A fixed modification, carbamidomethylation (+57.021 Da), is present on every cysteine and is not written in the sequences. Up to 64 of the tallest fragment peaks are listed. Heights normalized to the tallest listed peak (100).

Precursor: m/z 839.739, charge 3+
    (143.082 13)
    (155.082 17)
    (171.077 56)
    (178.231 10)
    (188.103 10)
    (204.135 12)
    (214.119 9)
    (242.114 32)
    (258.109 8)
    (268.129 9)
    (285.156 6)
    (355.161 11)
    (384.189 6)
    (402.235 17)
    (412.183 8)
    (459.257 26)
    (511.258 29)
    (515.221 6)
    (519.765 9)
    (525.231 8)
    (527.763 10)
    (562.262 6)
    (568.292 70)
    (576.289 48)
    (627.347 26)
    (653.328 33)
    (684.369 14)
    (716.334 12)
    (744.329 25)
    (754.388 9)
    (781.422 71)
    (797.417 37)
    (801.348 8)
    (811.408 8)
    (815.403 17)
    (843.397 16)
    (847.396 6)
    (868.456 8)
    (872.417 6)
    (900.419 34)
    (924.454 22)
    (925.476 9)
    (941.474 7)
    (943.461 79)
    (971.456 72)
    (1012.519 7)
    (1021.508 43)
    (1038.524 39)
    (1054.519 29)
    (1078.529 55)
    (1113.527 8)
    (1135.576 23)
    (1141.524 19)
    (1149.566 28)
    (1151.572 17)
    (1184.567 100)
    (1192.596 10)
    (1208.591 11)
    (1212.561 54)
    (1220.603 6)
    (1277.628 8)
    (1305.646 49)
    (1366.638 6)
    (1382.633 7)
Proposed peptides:
* GDRGETGAVGAP[Oxidation]GAP[Oxidation]GPP[Oxidation]GSPGPAGPTGK - tentative, 60%
* GDRGETGAVGAP[Oxidation]GAP[Oxidation]GPPGSP[Oxidation]GPAGPTGK - speculative, 5%
Observed mass: 2516.195 Da
Peak assignments under the best match: 204.135 -> y2, 402.235 -> y4, 459.257 -> y5, 627.347 -> y7, 684.369 -> y8, 781.422 -> y9, 868.456 -> y10, 925.476 -> y11, 1038.524 -> y12, 519.765 -> y12++, 1135.576 -> y13, 568.292 -> y13++, 1192.596 -> y14, 1305.646 -> y15, 653.328 -> y15++, 515.221 -> b5, 744.329 -> b8, 843.397 -> b9, 900.419 -> b10, 971.456 -> b11, 1141.524 -> b13, 1212.561 -> b14, 1382.633 -> b16, 562.262 -> b13-H2O++, 716.334 -> a8, 815.403 -> a9, 872.417 -> a10, 943.461 -> a11, 1113.527 -> a13, 1184.567 -> a14, 143.082 -> internal-P[Oxidation]G-CO, 155.082 -> internal-GP, 171.077 -> internal-P[Oxidation]G, 242.114 -> internal-GAP[Oxidation], 258.109 -> internal-P[Oxidation]GS, 268.129 -> internal-P[Oxidation]GP, 285.156 -> internal-GAVG, 355.161 -> internal-P[Oxidation]GAP[Oxidation], 412.183 -> internal-P[Oxidation]GAP[Oxidation]G, 525.231 -> internal-P[Oxidation]GPP[Oxidation]GS

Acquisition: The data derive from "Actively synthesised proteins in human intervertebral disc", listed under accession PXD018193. The specimen is from Homo sapiens. The proteins had been digested by trypsin. Instrument = Orbitrap Fusion Lumos; fragmentation = HCD.